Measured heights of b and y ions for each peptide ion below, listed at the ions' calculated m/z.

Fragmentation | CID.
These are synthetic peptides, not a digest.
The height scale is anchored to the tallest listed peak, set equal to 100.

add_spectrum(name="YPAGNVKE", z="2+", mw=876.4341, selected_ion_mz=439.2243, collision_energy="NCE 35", data=[(730.388, 15, "b7"), (714.378, 21, "y7"), (617.325, 48, "y6"), (602.293, 13, "b6"), (546.288, 14, "y5"), (503.225, 2, "b5"), (489.267, 2, "y4"), (375.224, 6, "y3"), (365.698, 3, "b7^2"), (357.693, 100, "y7^2"), (332.160, 5, "b3"), (309.166, 2, "y6^2"), (276.155, 5, "y2"), (261.123, 17, "b2"), (148.060, 7, "y1")])

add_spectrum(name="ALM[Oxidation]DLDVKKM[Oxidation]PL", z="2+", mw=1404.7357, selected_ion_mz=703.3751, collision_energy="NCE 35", data=[(1221.622, 6, "y10"), (1177.596, 74, "b10"), (1074.586, 23, "y9"), (1030.560, 80, "b9"), (959.559, 54, "y8"), (902.465, 6, "b8"), (846.475, 74, "y7"), (774.370, 37, "b7"), (731.448, 66, "y6"), (675.302, 49, "b6"), (667.857, 26, "y11^2"), (637.828, 17, "b11^2"), (632.380, 54, "y5"), (611.315, 100, "y10^2"), (589.301, 34, "b10^2"), (560.275, 26, "b5"), (537.797, 14, "y9^2"), (515.784, 6, "b9^2"), (504.285, 31, "y4"), (480.283, 17, "y8^2"), (447.191, 46, "b4"), (376.190, 31, "y3"), (332.164, 6, "b3"), (229.155, 80, "y2")])

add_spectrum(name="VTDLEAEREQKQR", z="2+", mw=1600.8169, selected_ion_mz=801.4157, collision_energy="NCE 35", data=[(1427.713, 8, "b12"), (1299.654, 7, "b11"), (1171.559, 4, "b10"), (1044.554, 5, "y8"), (1043.500, 11, "b9"), (914.458, 6, "b8"), (844.475, 6, "y6"), (758.357, 2, "b7"), (751.882, 2, "y12^2"), (714.360, 4, "b12^2"), (701.358, 10, "y11^2"), (688.374, 10, "y5"), (643.844, 100, "y10^2"), (629.314, 1, "b6"), (587.302, 2, "y9^2"), (559.331, 14, "y4"), (558.277, 1, "b5"), (522.781, 28, "y8^2"), (431.272, 3, "y3"), (422.741, 11, "y6^2"), (316.150, 2, "b3"), (303.178, 2, "y2")])

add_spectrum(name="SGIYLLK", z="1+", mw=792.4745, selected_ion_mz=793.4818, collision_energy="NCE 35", data=[(706.450, 2, "y6"), (649.428, 8, "y5"), (647.376, 48, "b6"), (536.344, 24, "y4"), (534.292, 100, "b5"), (421.208, 38, "b4"), (373.281, 17, "y3"), (260.197, 7, "y2"), (258.145, 9, "b3")])

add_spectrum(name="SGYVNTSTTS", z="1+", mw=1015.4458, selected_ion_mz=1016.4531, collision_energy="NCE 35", data=[(929.421, 6, "y9"), (911.411, 100, "b9"), (872.400, 6, "y8"), (810.363, 41, "b8"), (709.315, 34, "b7"), (622.283, 31, "b6"), (610.268, 25, "y6"), (521.235, 11, "b5"), (496.225, 6, "y5"), (407.193, 5, "b4"), (395.177, 2, "y4"), (308.124, 2, "b3")])

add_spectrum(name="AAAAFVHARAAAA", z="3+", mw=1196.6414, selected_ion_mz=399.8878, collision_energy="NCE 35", data=[(563.809, 18, "y12^2"), (554.804, 6, "b12^2"), (530.305, 1, "y6"), (528.291, 100, "y11^2"), (519.286, 2, "b11^2"), (492.772, 15, "y10^2"), (483.767, 4, "b10^2"), (457.254, 4, "y9^2"), (448.248, 2, "b9^2"), (383.720, 2, "y8^2"), (370.198, 1, "b8^2"), (214.119, 2, "b3"), (143.081, 8, "b2")])

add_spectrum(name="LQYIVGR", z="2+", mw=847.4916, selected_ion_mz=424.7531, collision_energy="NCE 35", data=[(735.415, 2, "y6"), (674.387, 2, "b6"), (617.366, 2, "b5"), (607.356, 100, "y5"), (518.297, 3, "b4"), (444.293, 14, "y4"), (405.213, 10, "b3"), (368.211, 4, "y6^2"), (331.209, 12, "y3"), (242.150, 48, "b2"), (232.140, 4, "y2"), (222.650, 1, "y4^2"), (175.119, 3, "y1")])

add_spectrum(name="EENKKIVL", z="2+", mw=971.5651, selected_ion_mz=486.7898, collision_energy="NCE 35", data=[(843.530, 5, "y7"), (841.478, 20, "b7"), (742.409, 27, "b6"), (714.487, 20, "y6"), (629.325, 10, "b5"), (600.444, 15, "y5"), (472.349, 22, "y4"), (422.269, 43, "y7^2"), (421.243, 100, "b7^2"), (373.135, 10, "b3"), (371.708, 8, "b6^2"), (357.747, 43, "y6^2"), (344.254, 2, "y3"), (259.092, 8, "b2"), (231.170, 40, "y2")])

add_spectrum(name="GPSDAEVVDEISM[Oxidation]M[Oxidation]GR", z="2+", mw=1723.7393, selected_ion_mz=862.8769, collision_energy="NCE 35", data=[(1570.672, 3, "y14"), (1550.635, 8, "b15"), (1493.613, 4, "b14"), (1483.640, 6, "y13"), (1368.613, 13, "y12"), (1346.578, 9, "b13"), (1297.576, 29, "y11"), (1199.543, 14, "b12"), (1168.534, 51, "y10"), (1112.511, 46, "b11"), (1069.465, 95, "y9"), (999.427, 18, "b10"), (970.397, 100, "y8"), (870.384, 7, "b9"), (855.370, 24, "y7"), (834.366, 49, "y15^2"), (785.840, 8, "y14^2"), (755.357, 48, "b8"), (742.324, 9, "y13^2"), (726.327, 35, "y6"), (684.810, 8, "y12^2"), (656.289, 28, "b7"), (649.292, 4, "y11^2"), (613.243, 70, "y5"), (584.770, 5, "y10^2"), (557.220, 15, "b6"), (535.236, 3, "y9^2"), (526.211, 16, "y4"), (485.702, 6, "y8^2"), (428.178, 9, "b5"), (379.176, 10, "y3"), (357.140, 11, "b4")])

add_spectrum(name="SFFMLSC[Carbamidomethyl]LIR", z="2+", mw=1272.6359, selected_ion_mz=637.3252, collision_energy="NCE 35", data=[(1099.531, 50, "b9"), (1039.543, 43, "y8"), (986.447, 29, "b8"), (892.474, 42, "y7"), (873.363, 6, "b7"), (761.434, 57, "y6"), (713.333, 17, "b6"), (648.350, 100, "y5"), (626.301, 46, "b5"), (593.809, 4, "y9^2"), (561.318, 34, "y4"), (520.275, 70, "y8^2"), (513.217, 19, "b4"), (446.741, 4, "y7^2"), (401.287, 10, "y3"), (382.176, 29, "b3"), (381.221, 1, "y6^2"), (324.679, 21, "y5^2"), (288.203, 28, "y2"), (235.108, 11, "b2")])

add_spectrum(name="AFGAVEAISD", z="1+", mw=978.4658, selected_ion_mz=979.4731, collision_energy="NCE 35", data=[(846.436, 22, "b9"), (761.368, 3, "y8"), (759.404, 100, "b8"), (646.320, 31, "b7"), (633.309, 1, "y6"), (575.282, 7, "b6"), (534.241, 3, "y5"), (446.240, 2, "b5"), (347.171, 1, "b4")])

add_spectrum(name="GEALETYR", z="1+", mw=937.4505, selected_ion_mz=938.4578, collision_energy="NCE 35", data=[(881.436, 2, "y7"), (764.346, 3, "b7"), (752.394, 100, "y6"), (681.357, 3, "y5"), (601.283, 2, "b6"), (568.273, 1, "y4"), (439.230, 17, "y3"), (338.182, 2, "y2")])

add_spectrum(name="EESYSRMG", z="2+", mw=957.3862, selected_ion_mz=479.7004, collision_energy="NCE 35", data=[(752.321, 2, "b6"), (700.308, 21, "y6"), (613.276, 15, "y5"), (596.220, 2, "b5"), (450.213, 100, "y4"), (442.184, 4, "b7^2"), (363.181, 27, "y3"), (350.658, 19, "y6^2"), (346.124, 2, "b3"), (307.142, 2, "y5^2"), (259.092, 6, "b2"), (207.080, 12, "y2")])

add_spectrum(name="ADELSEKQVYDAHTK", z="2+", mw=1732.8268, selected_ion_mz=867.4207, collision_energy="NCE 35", data=[(1486.681, 18, "b13"), (1349.622, 25, "b12"), (1305.643, 25, "y11"), (1278.585, 100, "b11"), (1218.611, 18, "y10"), (1163.558, 15, "b10"), (1089.569, 52, "y9"), (1000.495, 27, "b9"), (961.474, 50, "y8"), (901.426, 20, "b8"), (833.415, 55, "y7"), (831.902, 18, "y14^2"), (794.368, 80, "b14^2"), (774.389, 98, "y13^2"), (773.368, 12, "b7"), (743.844, 32, "b13^2"), (734.347, 52, "y6"), (709.867, 20, "y12^2"), (675.315, 5, "b12^2"), (653.325, 12, "y11^2"), (645.273, 20, "b6"), (639.796, 5, "b11^2"), (609.809, 15, "y10^2"), (582.283, 5, "b10^2"), (571.283, 22, "y5"), (545.288, 8, "y9^2"), (516.230, 5, "b5"), (500.751, 5, "b9^2"), (456.257, 65, "y4"), (429.198, 8, "b4"), (385.219, 22, "y3"), (316.114, 8, "b3"), (248.160, 5, "y2")])